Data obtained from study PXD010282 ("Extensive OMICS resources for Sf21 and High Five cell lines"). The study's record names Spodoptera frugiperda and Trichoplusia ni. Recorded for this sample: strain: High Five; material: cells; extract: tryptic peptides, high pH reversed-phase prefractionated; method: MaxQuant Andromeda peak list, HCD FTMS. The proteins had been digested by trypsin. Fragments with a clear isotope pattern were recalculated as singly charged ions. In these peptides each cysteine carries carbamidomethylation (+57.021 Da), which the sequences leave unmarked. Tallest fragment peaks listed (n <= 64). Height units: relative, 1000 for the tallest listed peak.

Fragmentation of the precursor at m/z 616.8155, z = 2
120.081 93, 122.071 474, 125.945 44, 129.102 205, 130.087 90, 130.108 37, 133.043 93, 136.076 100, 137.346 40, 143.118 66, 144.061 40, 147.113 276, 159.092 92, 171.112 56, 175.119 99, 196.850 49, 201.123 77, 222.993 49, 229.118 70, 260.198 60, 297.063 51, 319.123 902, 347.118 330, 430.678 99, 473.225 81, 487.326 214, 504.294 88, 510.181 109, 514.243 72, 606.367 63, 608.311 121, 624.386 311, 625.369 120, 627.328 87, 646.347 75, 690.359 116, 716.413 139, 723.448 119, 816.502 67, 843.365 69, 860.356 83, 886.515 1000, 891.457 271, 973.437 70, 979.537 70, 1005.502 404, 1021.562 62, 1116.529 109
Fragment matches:
  147.11 y1 +K
  260.20 y2 +L
  487.33 y4 +NL
  624.39 y5 +H
  723.45 y6 +V
  886.52 y7 +Y
  347.12 b2 +CW
  510.18 b3 +Y
  860.36 b6 +VHN
  430.68 b6(2+)
  973.44 b7 +L
  129.10 y1-H2O
  130.09 y1-NH3
  133.04 a1
  319.12 a2
  608.31 precursor-NH3(2+)
  514.24 internal YVHN
  136.08 imm Y
  159.09 imm W
Likeliest peptide: CWYVHNLLK (99%)
Modifications: only the fixed ones; Elemental formula: C58H85N15O13S; Calculated mass: 1231.6172 Da; Explained intensity: 59%; Bond coverage: 7 of 8